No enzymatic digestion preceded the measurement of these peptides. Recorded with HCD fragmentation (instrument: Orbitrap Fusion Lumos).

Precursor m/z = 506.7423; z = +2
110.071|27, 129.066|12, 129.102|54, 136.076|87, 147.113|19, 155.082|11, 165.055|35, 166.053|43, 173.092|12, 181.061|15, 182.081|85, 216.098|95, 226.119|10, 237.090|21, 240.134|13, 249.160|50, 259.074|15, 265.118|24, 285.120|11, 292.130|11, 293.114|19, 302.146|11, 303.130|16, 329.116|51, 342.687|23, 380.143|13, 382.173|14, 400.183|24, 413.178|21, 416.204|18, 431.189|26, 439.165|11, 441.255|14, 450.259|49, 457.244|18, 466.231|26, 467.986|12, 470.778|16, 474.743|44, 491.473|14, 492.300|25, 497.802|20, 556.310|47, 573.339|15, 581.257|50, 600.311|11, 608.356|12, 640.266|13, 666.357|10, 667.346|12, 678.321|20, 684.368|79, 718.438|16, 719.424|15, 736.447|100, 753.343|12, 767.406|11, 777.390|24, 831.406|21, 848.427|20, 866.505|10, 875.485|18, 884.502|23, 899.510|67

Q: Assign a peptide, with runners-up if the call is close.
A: KQAEVQM[+15.9949]Y, probability 0.99

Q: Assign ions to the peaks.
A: 182.081: y1+ | 329.116: y2+ | 457.244: b4+ | 556.310: b5+ | 684.368: b6+ | 342.687: b6++ | 831.406: b7+ | 416.204: b7++ | 265.118: y2-CH4SO+ | 439.165: y3-H2O+ | 240.134: b2-NH3+ | 666.357: b6-H2O+ | 667.346: b6-NH3+ | 767.406: b7-CH4SO+ | 474.743: prec-CH4SO++ | 136.076: Imm-Y

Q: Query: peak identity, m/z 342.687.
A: The identity of the m/z 342.687 peak is b6++: the first 6 residues (KQAEVQ), charge 2+.

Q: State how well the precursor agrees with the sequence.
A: Theoretical m/z = 506.7420, thus error = +0.5 ppm.